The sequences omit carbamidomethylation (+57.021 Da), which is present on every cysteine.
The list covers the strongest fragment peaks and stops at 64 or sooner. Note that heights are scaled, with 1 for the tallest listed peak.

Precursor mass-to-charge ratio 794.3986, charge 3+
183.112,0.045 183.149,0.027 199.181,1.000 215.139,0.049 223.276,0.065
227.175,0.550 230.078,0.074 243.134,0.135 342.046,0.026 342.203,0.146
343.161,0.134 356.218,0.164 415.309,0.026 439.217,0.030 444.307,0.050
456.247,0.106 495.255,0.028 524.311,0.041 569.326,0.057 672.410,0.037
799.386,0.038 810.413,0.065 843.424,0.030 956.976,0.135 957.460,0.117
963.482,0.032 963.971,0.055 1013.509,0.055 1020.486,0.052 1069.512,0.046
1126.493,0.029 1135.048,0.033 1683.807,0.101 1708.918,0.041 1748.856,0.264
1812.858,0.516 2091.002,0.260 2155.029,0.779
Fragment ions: {"444.307": "y3 +RLR", "672.410": "y5 +LD", "1683.807": "y14", "1812.858": "y15 +E", "963.482": "y16++ +L", "1020.486": "y17++ +N", "2155.029": "y18 +D", "227.175": "b2 +LL", "342.203": "b3 +D", "456.247": "b4 +N", "569.326": "b5 +L", "1748.856": "y15-CH4SO", "2091.002": "y18-CH4SO", "1069.512": "y18-NH3++", "439.217": "b4-NH3", "199.181": "a2", "215.139": "int(LE-CO)", "230.078": "int(DN)", "243.134": "int(LE)", "343.161": "int(LDN)"}
Likeliest peptide: LLDNLESNAEYKGM[+15.9949]DLDRLR, probability 90%
Modifications: oxidation on M14
Chemical formula: C100H165N29O36S
Calculated mass: 2380.1693 Da
Precursor error: +2.0 ppm
Intensity explained: 81%
Bonds covered: 7 of 19
Protein: Large ribosomal subunit protein uL22 (rpl22p, A0A060HD96)
Residues: 97-116
Organism: Nitrososphaera viennensis
Measured neutral mass: 2380.174 Da

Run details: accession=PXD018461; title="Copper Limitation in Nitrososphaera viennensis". Species of origin: Nitrososphaera viennensis EN76. Digestion enzyme: trypsin. The instrument used was Q Exactive Plus. The peak lists were processed by MaxQuant, which moves fragments of known charge to their 1+ m/z.